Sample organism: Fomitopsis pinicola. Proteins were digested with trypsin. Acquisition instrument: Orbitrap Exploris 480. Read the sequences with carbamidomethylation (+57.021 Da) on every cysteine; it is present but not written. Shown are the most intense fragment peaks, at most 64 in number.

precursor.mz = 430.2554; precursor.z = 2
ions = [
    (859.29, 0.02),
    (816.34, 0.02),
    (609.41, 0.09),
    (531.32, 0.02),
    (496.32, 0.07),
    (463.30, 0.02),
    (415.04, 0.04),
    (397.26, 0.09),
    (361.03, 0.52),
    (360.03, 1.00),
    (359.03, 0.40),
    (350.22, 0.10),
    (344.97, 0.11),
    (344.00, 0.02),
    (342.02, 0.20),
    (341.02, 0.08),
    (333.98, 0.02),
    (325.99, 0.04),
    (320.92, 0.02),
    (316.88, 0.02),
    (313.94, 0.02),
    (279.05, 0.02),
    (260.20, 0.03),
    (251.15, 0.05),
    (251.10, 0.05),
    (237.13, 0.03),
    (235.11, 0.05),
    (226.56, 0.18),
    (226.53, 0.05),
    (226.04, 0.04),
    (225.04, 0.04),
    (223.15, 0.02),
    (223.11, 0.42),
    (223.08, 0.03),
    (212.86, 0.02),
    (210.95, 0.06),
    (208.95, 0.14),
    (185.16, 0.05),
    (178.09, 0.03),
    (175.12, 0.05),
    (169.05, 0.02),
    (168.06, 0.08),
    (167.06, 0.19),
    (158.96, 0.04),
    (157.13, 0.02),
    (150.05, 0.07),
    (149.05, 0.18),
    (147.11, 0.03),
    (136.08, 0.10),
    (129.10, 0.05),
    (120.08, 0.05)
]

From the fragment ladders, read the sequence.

The precursor's neutral mass is 858.496 Da, given m/z 430.2554 and charge 2+.

y ions: C-terminus first, starting mass water plus a proton (19.018):
y1 147.11: +128.09 = K
y2 260.20: +113.09 = L/I
y3 397.26: +137.06 = H
y4 496.32: +99.06 = V
y5 609.41: +113.09 = L/I
Delta mass, final y ion to intact peptide (MH+): 250.09 = possibly S + Y

Sequence with mass gaps: [gap 250.09]LVHLK. L = Leu or Ile.

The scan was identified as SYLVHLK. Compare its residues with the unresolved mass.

250.09 Da is SY, whose residues add up to 250.095.
The peptide's calculated mass is 858.496 Da.

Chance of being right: 98%
Ion assignments: 223.11 a2; 136.08 immonium Y; 609.41 y5; 397.26 y3; 496.32 y4; 129.10 y1-H2O; 251.10 b2; 147.11 y1; 260.20 y2